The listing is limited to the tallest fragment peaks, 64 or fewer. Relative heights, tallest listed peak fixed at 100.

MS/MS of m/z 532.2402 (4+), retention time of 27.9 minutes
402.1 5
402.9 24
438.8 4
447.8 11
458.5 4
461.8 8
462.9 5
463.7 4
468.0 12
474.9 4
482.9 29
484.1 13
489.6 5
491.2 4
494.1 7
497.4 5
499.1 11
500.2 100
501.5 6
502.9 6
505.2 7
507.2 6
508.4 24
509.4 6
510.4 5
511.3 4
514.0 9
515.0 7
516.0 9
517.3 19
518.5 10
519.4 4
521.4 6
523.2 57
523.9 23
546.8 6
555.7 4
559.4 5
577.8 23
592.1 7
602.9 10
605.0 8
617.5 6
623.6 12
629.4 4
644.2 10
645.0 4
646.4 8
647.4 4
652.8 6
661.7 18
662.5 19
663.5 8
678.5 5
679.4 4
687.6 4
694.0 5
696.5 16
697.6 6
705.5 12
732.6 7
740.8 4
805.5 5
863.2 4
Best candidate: (+27.99)-VMHTQC(+57.02)HSTPDSAEDVRK (0.80); alternatively anything else (0.20)
Neutral mass: 2124.932 Da
What each peak is:
402.1 5 none
402.9 24 y7(2+)
438.8 4 none
447.8 11 none
458.5 4 none
461.8 8 b7(2+)
462.9 5 none
463.7 4 none
468.0 12 none
474.9 4 none
482.9 29 none
484.1 13 none
489.6 5 none
491.2 4 none
494.1 7 none
497.4 5 none
499.1 11 none
500.2 100 none
501.5 6 none
502.9 6 none
505.2 7 none
507.2 6 none
508.4 24 none
509.4 6 none
510.4 5 none
511.3 4 none
514.0 9 none
515.0 7 none
516.0 9 none
517.3 19 y4
518.5 10 none
519.4 4 none
521.4 6 none
523.2 57 none
523.9 23 none
546.8 6 none
555.7 4 none
559.4 5 none
577.8 23 y15(3+)
592.1 7 none
602.9 10 y11(2+)
605.0 8 none
617.5 6 none
623.6 12 y16(3+)
629.4 4 none
644.2 10 none
645.0 4 none
646.4 8 y5
647.4 4 y5 M+1
652.8 6 none
661.7 18 b11(2+)
662.5 19 none
663.5 8 none
678.5 5 none
679.4 4 none
687.6 4 none
694.0 5 none
696.5 16 none
697.6 6 none
705.5 12 b12(2+)
732.6 7 none
740.8 4 none
805.5 5 none
863.2 4 none

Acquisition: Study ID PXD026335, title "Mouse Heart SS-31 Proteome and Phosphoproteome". Biological source: Mus musculus. Sample conditions: material: heart; extract: phosphopeptide enrichment (Fe-IMAC); method: LTQ Orbitrap Velos, CID ion trap MS/MS. Cleaved with trypsin. Fragmentation = CID. Fragment masses are of low resolution, good to about 0.5 m/z.